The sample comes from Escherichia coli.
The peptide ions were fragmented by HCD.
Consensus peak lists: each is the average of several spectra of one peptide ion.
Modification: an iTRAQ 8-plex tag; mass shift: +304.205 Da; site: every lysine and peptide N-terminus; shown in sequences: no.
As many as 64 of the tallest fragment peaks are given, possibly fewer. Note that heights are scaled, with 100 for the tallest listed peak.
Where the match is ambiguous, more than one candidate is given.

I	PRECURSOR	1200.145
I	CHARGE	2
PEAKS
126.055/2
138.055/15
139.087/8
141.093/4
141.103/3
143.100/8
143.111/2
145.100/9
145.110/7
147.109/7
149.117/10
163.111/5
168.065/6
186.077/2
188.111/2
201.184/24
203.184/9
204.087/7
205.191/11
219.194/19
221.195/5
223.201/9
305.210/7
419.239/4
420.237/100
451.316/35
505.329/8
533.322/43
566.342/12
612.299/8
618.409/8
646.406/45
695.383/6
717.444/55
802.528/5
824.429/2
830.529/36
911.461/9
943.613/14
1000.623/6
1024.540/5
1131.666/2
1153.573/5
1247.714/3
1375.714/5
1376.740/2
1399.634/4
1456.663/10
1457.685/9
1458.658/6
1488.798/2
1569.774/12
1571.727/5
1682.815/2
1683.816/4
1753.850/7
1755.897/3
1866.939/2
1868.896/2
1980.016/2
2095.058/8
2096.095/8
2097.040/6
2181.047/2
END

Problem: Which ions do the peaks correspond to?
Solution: 451.316 = y1+, 566.342 = y2+, 695.383 = y3+, 824.429 = y4+, 911.461 = y5+, 1024.540 = y6+, 1153.573 = y7+, 1399.634 = y9+, 1456.663 = y10+, 1569.774 = y11+, 1682.815 = y12+, 1753.850 = y13+, 1866.939 = y14+, 1980.016 = y15+, 420.237 = b1+, 533.322 = b2+, 646.406 = b3+, 717.444 = b4+, 830.529 = b5+, 943.613 = b6+, 1000.623 = b7+, 1131.666 = b8+, 1375.714 = b10+, 1488.798 = b11+, 505.329 = a2+, 618.409 = a3+, 802.528 = a5+, 305.210 = whole tag, 1376.740 = b10+ isotope, 1457.685 = y10+ isotope

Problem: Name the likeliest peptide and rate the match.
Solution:
  DIIAILGMDELSEEDK | secure

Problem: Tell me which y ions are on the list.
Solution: y1, y2, y3, y4, y5, y6, y7, y9, y10, y11, y12, y13, y14 and y15.

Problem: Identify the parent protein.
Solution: ATP synthase subunit beta (atpD, P0ABB4), residues 373 to 388.

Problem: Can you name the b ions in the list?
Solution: b1, b2, b3, b4, b5, b6, b7, b8, b10 and b11.